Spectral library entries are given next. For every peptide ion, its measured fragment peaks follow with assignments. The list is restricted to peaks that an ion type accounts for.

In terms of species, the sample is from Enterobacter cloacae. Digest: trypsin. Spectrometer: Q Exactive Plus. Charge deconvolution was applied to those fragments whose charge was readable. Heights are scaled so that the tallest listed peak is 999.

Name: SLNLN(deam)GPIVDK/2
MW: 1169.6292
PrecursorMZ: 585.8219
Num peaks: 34
84.081 117 immonium K-NH3
86.097 539 immonium L/I
87.056 233 immonium N
88.040 63 immonium D
127.087 101 int(GP-CO)
129.103 140 y1-H2O
130.087 39 y1-NH3
147.113 112 y1
155.082 19 int(GP)
173.129 999 a2
183.113 31 b2-H2O
183.149 36 int(PI-CO)
200.140 191 int(LN-CO)
201.124 326 b2
211.144 17 int(PI)
228.135 129 int(LN)
244.130 15 y2-H2O
262.140 148 y2
268.166 55 int(GPI)
270.109 29 int(N(deam)GP)
297.155 15 b3-H2O
315.167 201 b3
343.163 26 int(NLN(deam))
361.209 159 y3
367.235 26 int(GPIV)
383.193 55 int(LN(deam)GP)
428.252 26 b4
571.347 72 y5
628.368 469 y6
725.387 27 y7-H2O
743.395 502 y7
856.479 194 y8
953.496 61 y9-NH3
970.522 379 y9
Assignment confidence: 0.99

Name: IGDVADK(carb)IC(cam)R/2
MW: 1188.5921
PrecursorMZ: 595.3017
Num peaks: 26
86.097 999 immonium L/I
88.040 20 immonium D
133.044 30 immonium C(cam)
143.118 82 a2
158.092 26 y1-NH3
171.113 145 b2
175.119 221 y1
272.125 67 int(GDV)
286.140 614 b3
335.150 127 y2
343.162 48 int(GDVA)
357.214 187 a4
385.210 30 b4
448.234 117 y3
571.268 20 b6
602.311 42 y4-NH3
619.336 110 y4
717.336 98 y5-NH3
734.362 180 y5
788.374 275 y6-NH3
805.399 435 y6
887.435 65 y7-NH3
904.464 61 y7
1019.495 44 y8
1059.490 161 y9-NH3
1076.518 195 y9
Assignment confidence: 0.90